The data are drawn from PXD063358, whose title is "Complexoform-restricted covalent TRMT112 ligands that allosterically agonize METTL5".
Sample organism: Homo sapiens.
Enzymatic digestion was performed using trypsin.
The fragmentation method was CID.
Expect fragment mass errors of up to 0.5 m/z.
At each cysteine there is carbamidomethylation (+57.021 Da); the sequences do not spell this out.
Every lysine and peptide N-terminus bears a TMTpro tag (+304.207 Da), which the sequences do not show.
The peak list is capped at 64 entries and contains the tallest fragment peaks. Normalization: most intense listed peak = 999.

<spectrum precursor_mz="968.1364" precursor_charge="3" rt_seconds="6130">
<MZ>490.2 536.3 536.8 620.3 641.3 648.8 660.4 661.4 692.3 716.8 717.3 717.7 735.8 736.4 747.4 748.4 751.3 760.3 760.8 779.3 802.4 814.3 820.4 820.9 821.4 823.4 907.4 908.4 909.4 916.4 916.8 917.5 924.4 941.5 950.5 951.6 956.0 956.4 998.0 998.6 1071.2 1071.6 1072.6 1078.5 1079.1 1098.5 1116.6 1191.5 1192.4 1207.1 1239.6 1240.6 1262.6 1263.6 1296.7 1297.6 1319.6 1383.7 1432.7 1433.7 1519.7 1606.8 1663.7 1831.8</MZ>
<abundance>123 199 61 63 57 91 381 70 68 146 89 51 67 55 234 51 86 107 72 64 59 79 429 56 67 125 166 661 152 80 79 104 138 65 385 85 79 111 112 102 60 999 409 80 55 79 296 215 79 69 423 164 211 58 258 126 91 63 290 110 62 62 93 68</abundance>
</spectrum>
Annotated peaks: 490.2: y3, 536.3: y10++, 620.3: y12++, 648.8: y13++, 660.4: y5, 661.4: y5 13C, 692.3: y14++, 735.8: y15++, 747.4: y6, 748.4: y6 13C, 751.3: a4, 760.3: b12++, 779.3: b4, 820.9: y17++, 823.4: b14-H2O++, 907.4: b16-H2O++, 908.4: b5, 909.4: b5 13C, 916.4: b16++, 917.5: y8, 956.0: b17-H2O++, 998.0: y21++, 1071.6: y10, 1072.6: y10 13C, 1078.5: b20++, 1191.5: b8, 1192.4: b8 13C, 1207.1: b23++, 1239.6: y12, 1240.6: y12 13C, 1262.6: b9, 1263.6: b9 13C, 1296.7: y13, 1297.6: y13 13C, 1319.6: b10, 1383.7: y14, 1432.7: b11, 1433.7: b11 13C, 1519.7: b12, 1606.8: b13, 1663.7: b14, 1831.8: b16
Candidates:
- ETEDEPGEAGLSSGPAPGGLSGLWER (0.99)
Molecular formula: C118[13C]7H193N31[15N]2O46; Mass error: -2.7 ppm; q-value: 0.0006; Protein match: Zinc finger HIT domain-containing protein 2 (ZNHIT2, Q9UHR6); Neutral mass: 2901.387 Da